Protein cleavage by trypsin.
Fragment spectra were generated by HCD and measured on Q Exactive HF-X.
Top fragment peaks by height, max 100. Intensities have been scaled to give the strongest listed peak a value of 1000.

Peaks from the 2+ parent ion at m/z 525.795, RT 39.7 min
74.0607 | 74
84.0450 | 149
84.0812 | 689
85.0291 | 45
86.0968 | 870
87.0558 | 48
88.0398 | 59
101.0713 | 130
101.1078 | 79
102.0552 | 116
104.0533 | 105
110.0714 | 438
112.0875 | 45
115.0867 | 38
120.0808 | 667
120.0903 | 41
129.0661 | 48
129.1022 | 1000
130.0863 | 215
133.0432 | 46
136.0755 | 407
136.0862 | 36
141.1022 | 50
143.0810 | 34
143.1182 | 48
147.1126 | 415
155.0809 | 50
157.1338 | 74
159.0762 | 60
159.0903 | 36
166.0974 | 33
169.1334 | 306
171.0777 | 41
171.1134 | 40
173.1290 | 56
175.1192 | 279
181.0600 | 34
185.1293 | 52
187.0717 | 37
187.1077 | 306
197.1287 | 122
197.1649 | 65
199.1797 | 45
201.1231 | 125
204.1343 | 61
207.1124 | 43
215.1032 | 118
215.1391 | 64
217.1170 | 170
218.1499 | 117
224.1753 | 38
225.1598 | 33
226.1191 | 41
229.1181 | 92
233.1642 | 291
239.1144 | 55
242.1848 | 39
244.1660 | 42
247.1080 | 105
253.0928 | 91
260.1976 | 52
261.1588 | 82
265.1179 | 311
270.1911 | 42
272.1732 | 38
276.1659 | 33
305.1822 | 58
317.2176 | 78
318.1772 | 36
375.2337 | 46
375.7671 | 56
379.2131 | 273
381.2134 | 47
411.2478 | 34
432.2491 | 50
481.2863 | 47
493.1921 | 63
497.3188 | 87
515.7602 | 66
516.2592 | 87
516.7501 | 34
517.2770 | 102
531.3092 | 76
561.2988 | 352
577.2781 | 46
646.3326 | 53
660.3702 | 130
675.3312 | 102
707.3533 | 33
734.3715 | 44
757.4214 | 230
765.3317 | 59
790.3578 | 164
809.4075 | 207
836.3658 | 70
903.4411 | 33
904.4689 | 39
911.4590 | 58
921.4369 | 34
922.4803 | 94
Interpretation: KLYDVDVAK
Assignment confidence: 99%
Could also be: -
Modifications: none | Elemental formula: C48H79N11O15 | Monoisotopic mass: 1049.5757 Da | Intensity explained: 39% | Backbone bonds with an ion: 8 of 8 | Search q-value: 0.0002 | Measured neutral mass: 1049.575 Da
Peak assignments:
mz,ion
84.0812,Imm-K-NH3
86.0968,Imm-L/I
88.0398,Imm-D
101.1078,a1+
129.1022,y1-H2O+
130.0863,y1-NH3+
136.0755,Imm-Y
147.1126,y1+
201.1231,y2-NH3+
218.1499,y2+
224.1753,b2-H2O+
225.1598,b2-NH3+
242.1848,b2+
317.2176,y3+
432.2491,y4+
493.1921,internal-YDVD
517.2770,parent-NH3++
531.3092,y5+
646.3326,y6+
734.3715,b6+
809.4075,y7+
904.4689,b8+
922.4803,y8+